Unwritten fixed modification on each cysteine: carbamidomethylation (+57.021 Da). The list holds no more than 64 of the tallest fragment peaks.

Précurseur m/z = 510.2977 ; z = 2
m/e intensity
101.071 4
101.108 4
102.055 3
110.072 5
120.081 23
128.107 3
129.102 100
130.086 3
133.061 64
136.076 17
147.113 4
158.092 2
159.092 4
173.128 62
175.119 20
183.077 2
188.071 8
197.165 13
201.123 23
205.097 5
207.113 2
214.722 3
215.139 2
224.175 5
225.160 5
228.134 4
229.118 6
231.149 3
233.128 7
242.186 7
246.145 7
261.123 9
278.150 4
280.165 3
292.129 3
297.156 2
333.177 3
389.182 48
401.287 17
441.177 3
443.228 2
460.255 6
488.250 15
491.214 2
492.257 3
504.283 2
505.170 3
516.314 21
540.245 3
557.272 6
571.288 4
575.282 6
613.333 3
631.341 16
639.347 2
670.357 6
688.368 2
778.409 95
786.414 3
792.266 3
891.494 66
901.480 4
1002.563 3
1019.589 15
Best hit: KLFDDLLR
ID confidence: 99%
PTMs: none
Precursor error: -0.3 ppm
Intensity explained: 38%
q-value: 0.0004
Residues the ladder does not order: none
Peak assignments: 101.108 a1, 120.081 imm. F, 158.092 y1-NH3, 175.119 y1, 224.175 b2-H2O, 225.160 b2-NH3, 242.186 b2, 401.287 y3, 491.214 int. LFDD, 504.283 b4, 516.314 y4, 613.333 y5-H2O, 631.341 y5, 778.409 y6, 891.494 y7, 1019.589 p

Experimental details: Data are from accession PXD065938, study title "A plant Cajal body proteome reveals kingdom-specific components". Sample from Nicotiana benthamiana. Experimental condition: material: leaf; extract: streptavidin-enriched biotinylated proteins; treatment: biotin labelling; method: Q Exactive HF, top7; pooled peak list. The digestion used trypsin. Charge deconvolution was applied to those fragments whose charge was readable.